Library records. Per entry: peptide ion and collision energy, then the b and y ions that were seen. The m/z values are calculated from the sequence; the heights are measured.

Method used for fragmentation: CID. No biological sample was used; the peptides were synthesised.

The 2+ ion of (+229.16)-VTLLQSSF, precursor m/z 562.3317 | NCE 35
166.0863;7% [y1+]
253.1183;23% [y2+]
329.2386;10% [b1+]
340.1503;37% [y3+]
430.2863;7% [b2+]
468.2089;33% [y4+]
543.3704;37% [b3+]
581.2930;17% [y5+]
656.4544;57% [b4+]
694.3770;7% [y6+]
784.5130;100% [b5+]
795.4247;10% [y7+]
871.5450;47% [b6+]
958.5771;20% [b7+]

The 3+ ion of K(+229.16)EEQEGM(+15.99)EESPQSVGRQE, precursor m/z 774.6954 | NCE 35
276.1190;2% [y2+]
432.2201;4% [y3+]
450.7303;7% [y8++]
487.3078;3% [b2+]
489.2416;69% [y4+]
494.2463;4% [y9++]
539.2578;3% [b7++]
588.3100;7% [y5+]
603.7791;4% [b8++]
616.3503;2% [b3+]
623.2889;2% [y11++]
668.3004;21% [b9++]
675.3420;23% [y6+]
696.8066;3% [y12++]
711.8165;23% [b10++]
725.3174;14% [y13++]
744.4089;6% [b4+]
760.3428;3% [b11++]
789.8387;1% [y14++]
803.4006;2% [y7+]
824.3721;35% [b12++]
867.8881;12% [b13++]
873.4515;6% [b5+]
900.4534;19% [y8+]
917.4224;100% [b14++]
918.3892;17% [y16++]
930.4730;2% [b6+]
945.9330;5% [b15++]
987.4854;14% [y9+]
1023.9836;29% [b16++]
1077.5084;2% [b7+]
1088.0129;2% [b17++]
1116.5280;2% [y10+]
1206.5510;1% [b8+]
1245.5706;3% [y11+]
1335.5936;3% [b9+]
1422.6256;4% [b10+]

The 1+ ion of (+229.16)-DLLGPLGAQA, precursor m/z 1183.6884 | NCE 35
345.1971;18% [b1+]
458.2812;35% [b2+]
556.3090;10% [y6+]
571.3653;73% [b3+]
613.3304;16% [y7+]
628.3867;60% [b4+]
725.4395;15% [b5+]
726.4145;6% [y8+]
838.5236;63% [b6+]
839.4985;12% [y9+]
895.5450;82% [b7+]
966.5822;98% [b8+]
1094.6407;100% [b9+]

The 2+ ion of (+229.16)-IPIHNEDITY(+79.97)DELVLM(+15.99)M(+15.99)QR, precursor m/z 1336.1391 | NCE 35
440.3070;4% [b2+]
450.2129;5% [y3+]
553.3911;21% [b3+]
597.2484;9% [y4+]
690.4500;22% [b4+]
705.2957;4% [y10++]
710.3324;22% [y5+]
753.3656;3% [b10++]
804.4929;14% [b5+]
809.4008;16% [y6+]
810.8790;4% [b11++]
812.3616;5% [y12++]
875.4003;3% [b12++]
922.4849;15% [y7+]
931.9424;10% [b13++]
933.5355;34% [b6+]
934.3963;8% [y14++]
991.4178;24% [y15++]
1048.5625;100% [b7+]
1051.5275;70% [y8+]
1059.9473;19% [y16++]
1111.5364;9% [b16++]
1116.4893;56% [y17++]
1161.6465;34% [b8+]
1165.0156;95% [y18++]
1166.5544;34% [y9+]
1185.0540;7% [b17++]
1249.0833;30% [b18++]
1262.6942;42% [b9+]
1409.5841;12% [y10+]
1505.7239;11% [b10+]
1510.6317;21% [y11+]
1620.7509;76% [b11+]
1623.7158;52% [y12+]
1738.7428;18% [y13+]
1749.7935;12% [b12+]
1862.8774;13% [b13+]
1867.7854;6% [y14+]
1961.9459;43% [b14+]
1981.8282;13% [y15+]

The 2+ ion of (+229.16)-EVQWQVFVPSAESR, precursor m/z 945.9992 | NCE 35
359.2128;21% [b1+]
391.1936;2% [y3+]
458.2812;19% [b2+]
462.2307;2% [y4+]
549.2627;3% [y5+]
586.3398;48% [b3+]
646.3155;100% [y6+]
745.3839;29% [y7+]
772.4191;23% [b4+]
892.4523;56% [y8+]
900.4777;54% [b5+]
991.5208;29% [y9+]
999.5461;49% [b6+]
1119.5793;36% [y10+]
1146.6145;59% [b7+]
1245.6830;79% [b8+]
1305.6586;36% [y11+]
1433.7172;18% [y12+]
1532.7856;16% [y13+]
1629.8474;8% [b12+]
1716.8794;2% [b13+]

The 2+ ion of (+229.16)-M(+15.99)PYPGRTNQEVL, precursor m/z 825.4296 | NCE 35
377.2056;26% [b1+]
474.2584;2% [b2+]
507.2724;1% [y9++]
524.7760;1% [b7++]
581.7975;3% [b8++]
602.3144;1% [y5+]
637.3217;21% [b3+]
645.8267;6% [b9++]
703.3621;1% [y6+]
710.3480;40% [b10++]
759.8823;36% [b11++]
791.3959;1% [b5+]
916.4847;2% [y8+]
947.4970;2% [b6+]
1013.5374;29% [y9+]
1162.5876;1% [b8+]
1176.6007;2% [y10+]
1273.6536;100% [y11+]
1290.6462;1% [b9+]

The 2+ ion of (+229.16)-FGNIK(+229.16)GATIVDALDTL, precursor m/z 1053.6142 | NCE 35
624.3793;12% [b8++]
661.3871;1% [b4+]
680.9213;15% [b9++]
730.4555;12% [b10++]
787.9689;95% [b11++]
823.4875;39% [b12++]
880.0295;24% [b13++]
937.5430;100% [b14++]
988.0668;15% [b15++]
1018.6450;4% [b5+]
1031.5619;2% [y10+]
1075.6664;1% [b6+]
1146.7035;3% [b7+]
1247.7512;2% [b8+]
1360.8353;3% [b9+]
1459.9037;4% [b10+]
1574.9307;2% [b11+]